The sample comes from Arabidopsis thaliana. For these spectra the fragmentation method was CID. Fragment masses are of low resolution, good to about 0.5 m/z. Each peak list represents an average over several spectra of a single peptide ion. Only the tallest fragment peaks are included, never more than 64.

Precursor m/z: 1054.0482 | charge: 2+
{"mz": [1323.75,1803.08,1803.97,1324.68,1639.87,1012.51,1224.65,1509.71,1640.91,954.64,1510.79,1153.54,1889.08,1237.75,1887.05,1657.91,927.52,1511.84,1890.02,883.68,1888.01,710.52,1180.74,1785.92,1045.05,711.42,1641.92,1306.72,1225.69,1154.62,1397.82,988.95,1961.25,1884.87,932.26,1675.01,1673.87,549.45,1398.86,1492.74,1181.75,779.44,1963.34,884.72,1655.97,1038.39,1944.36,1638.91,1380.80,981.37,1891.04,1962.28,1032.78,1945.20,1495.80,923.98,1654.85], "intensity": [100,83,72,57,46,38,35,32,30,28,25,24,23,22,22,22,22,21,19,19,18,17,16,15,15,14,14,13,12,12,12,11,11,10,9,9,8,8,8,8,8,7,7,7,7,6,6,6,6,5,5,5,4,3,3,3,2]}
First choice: (itraq8)-YGANC(cam)GPEAVWFK(itraq8)
Probability: 0.99
Other contenders: none in contention
Mods: an iTRAQ 8-plex tag on the N-terminus, carbamidomethylation on C5 and an iTRAQ 8-plex tag on K13
Formula: C83[13C]14H143N23[15N]2O25S
Calculated monoisotopic mass: 2106.0818 Da
Intensity explained: 56%
Backbone bonds with an ion: 9 of 12
Protein match: Chlorophyll a-b binding protein CP26, chloroplastic (LHCB5, Q9XF89)
Order taken from the database: G2-A3, P7-E8, F12-K13
Assigned peaks: y4 at 883.68, y5 at 954.64, y7 at 1180.74, y8 at 1237.75, y9 at 1397.82, y10 at 1511.84, y12 at 1639.87, b4 at 710.52, b6 at 927.52, b8 at 1153.54, b9 at 1224.65, b10 at 1323.75, b11 at 1509.71, y9-NH3 at 1380.80, b10-NH3 at 1306.72, b11-NH3 at 1492.74, b12-H2O at 1638.91, parent-H2O^2 at 1045.05, y4 isotope at 884.72, b8 isotope at 1154.62, y7 isotope at 1181.75, b9 isotope at 1225.69, b10 isotope at 1324.68, y9 isotope at 1398.86, b11 isotope at 1510.79, y12 isotope at 1640.91